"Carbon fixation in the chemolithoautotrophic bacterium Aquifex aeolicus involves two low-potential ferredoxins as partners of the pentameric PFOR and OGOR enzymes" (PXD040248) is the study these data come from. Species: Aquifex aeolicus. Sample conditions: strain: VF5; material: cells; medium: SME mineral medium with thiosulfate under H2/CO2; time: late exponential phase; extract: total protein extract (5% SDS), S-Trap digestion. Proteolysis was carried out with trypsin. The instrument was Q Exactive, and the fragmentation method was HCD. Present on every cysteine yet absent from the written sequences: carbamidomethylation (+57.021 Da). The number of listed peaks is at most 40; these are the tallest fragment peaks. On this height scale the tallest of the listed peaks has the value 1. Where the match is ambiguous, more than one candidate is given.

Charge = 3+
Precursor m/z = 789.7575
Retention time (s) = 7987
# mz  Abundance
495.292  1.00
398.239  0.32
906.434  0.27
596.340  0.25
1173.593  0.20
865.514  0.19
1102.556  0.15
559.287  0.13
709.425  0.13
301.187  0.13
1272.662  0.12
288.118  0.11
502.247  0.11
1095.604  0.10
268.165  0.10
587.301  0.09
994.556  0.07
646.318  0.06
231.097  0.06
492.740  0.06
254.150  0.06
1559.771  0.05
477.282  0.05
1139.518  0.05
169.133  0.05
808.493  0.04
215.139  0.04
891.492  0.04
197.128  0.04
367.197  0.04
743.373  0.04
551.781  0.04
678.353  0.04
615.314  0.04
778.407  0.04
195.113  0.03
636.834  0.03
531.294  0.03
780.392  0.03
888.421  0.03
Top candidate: LGPAGYSPYPVAVTEGVLTPPPGK
How sure: near certain
Lower-ranked matches: -
Modifications: none
Precursor mass error: -0.6 ppm
Intensity explained: 84%
Backbone bonds with an ion: 16 of 23
Protein's organism: Aquifex aeolicus
Measured neutral mass: 2366.251 Da
Labelled peaks:
- 169.133: int PV-CO
- 195.113: int PP
- 197.128: int PV
- 215.139: int LT
- 231.097: int TE
- 268.165: b3
- 288.118: int TEG
- 301.187: y3
- 398.239: y4
- 495.292: y5
- 531.294: a6
- 559.287: b6
- 596.340: y6
- 646.318: b7
- 709.425: y7
- 743.373: b8
- 808.493: y8
- 865.514: y9
- 888.421: b9-H2O
- 906.434: b9
- 994.556: y10
- 1095.604: y11
- 1102.556: b11
- 1173.593: b12
- 1272.662: b13
- 1559.771: b16